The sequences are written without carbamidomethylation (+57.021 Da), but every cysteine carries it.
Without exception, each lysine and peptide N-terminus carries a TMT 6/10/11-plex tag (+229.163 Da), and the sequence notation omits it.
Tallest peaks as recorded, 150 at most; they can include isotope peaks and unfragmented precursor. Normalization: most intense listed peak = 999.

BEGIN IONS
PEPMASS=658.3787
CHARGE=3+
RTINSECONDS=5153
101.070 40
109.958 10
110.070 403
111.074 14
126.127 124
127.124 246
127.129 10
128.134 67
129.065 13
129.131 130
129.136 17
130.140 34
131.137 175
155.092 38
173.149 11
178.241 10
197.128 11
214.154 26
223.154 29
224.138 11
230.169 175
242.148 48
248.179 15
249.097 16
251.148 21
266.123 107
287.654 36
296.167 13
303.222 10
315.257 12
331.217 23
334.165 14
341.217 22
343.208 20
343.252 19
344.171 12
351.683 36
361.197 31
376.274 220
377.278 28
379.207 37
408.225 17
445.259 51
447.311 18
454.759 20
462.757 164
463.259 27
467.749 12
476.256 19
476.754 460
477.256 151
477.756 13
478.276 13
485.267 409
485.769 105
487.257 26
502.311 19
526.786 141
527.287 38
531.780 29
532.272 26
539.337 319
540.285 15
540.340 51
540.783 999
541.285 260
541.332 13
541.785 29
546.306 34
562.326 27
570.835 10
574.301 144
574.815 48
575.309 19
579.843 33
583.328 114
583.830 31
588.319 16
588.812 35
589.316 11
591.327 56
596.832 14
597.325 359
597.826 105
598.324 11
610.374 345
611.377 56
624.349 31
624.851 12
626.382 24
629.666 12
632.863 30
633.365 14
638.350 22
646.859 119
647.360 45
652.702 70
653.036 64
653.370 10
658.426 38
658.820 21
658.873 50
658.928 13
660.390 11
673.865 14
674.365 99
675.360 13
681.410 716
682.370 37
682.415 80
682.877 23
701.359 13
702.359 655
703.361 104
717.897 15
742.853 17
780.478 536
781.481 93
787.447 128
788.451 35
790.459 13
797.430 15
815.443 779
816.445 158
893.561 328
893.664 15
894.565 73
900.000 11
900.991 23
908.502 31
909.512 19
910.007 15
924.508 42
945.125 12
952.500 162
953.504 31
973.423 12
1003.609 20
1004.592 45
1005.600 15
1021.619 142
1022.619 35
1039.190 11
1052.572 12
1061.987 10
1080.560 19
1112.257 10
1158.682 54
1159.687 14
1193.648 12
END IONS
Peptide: TNEQIHQLVAAYK 99%
Elemental formula: C83[13C]8H147N21[15N]2O25 | Matched intensity: 82% | Cleavages seen: 12 of 12 | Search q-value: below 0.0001 | Protein match: Annexin (ANXA6, A0ABI7Y8N5) | Residues: 190-202 | Precursor neutral mass: 1972.114 Da | Residues the ladder does not order: none
Annotated peaks: y(1)+ (376.27), y(2)+ (539.34), y(3)+ (610.37), y(4)+ (681.41), y(5)+ (780.48), y(6)+ (893.56), y(7)+ (1021.62), y(8)+ (1158.68), y(8)++ (579.84), b(1)+ (331.22), b(2)+ (445.26), b(3)+ (574.30), b(4)+ (702.36), b(5)+ (815.44), b(6)+ (952.50), b(6)++ (476.75), b(7)+ (1080.56), b(7)++ (540.78), b(8)+ (1193.65), b(8)++ (597.33), b(9)++ (646.86), b(11)++ (717.90), y(7)-NH3+ (1004.59), b(5)-H2O+ (797.43), b(6)-H2O++ (467.75), b(7)-H2O++ (531.78), b(7)-NH3++ (532.27), b(8)-H2O++ (588.32), b(8)-NH3++ (588.81), b(9)-NH3++ (638.35), b(10)-NH3++ (673.87), a(1)+ (303.22), a(3)+ (546.31), a(4)+ (674.37), a(5)+ (787.45), a(6)+ (924.51), parent-NH3+++ (652.70), internal-QI-CO (214.15), internal-IH-CO (223.15), internal-QI (242.15), internal-IH (251.15), internal-HQ (266.12), internal-QLV (341.22), internal-QIH (379.21), internal-HQLV (478.28), imm(Q) (101.07), imm(H) (110.07), tag ion (230.17), tag reporter (126.13), tag reporter (127.12), tag reporter (127.13), tag reporter (128.13), tag reporter (129.13), tag reporter (129.14), tag reporter (130.14), tag reporter (131.14), imm(H) M+1 (111.07), y(1)+ M+1 (377.28), b(6)++ M+1 (477.26), b(6)++ M+2 (477.76), y(2)+ M+1 (540.34), b(7)++ M+1 (541.29), b(7)++ M+2 (541.79), b(3)+ M+1 (575.31), b(8)-NH3++ M+1 (589.32), b(8)++ M+1 (597.83), b(8)++ M+2 (598.32), y(3)+ M+1 (611.38), b(9)++ M+1 (647.36), parent-NH3+++ M+1 (653.04), parent-NH3+++ M+2 (653.37), y(4)+ M+1 (682.42), b(4)+ M+1 (703.36), y(5)+ M+1 (781.48), a(5)+ M+1 (788.45), b(5)+ M+1 (816.45), y(6)+ M+1 (894.57), b(6)+ M+1 (953.50), y(7)-NH3+ M+1 (1005.60), y(7)+ M+1 (1022.62), y(8)+ M+1 (1159.69)

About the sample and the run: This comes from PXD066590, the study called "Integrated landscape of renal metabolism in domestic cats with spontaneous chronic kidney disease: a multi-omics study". Taxonomy: Felis catus. Recorded for this sample: material: kidney cortex. Enzyme: trypsin. Data acquired on Orbitrap Fusion Lumos.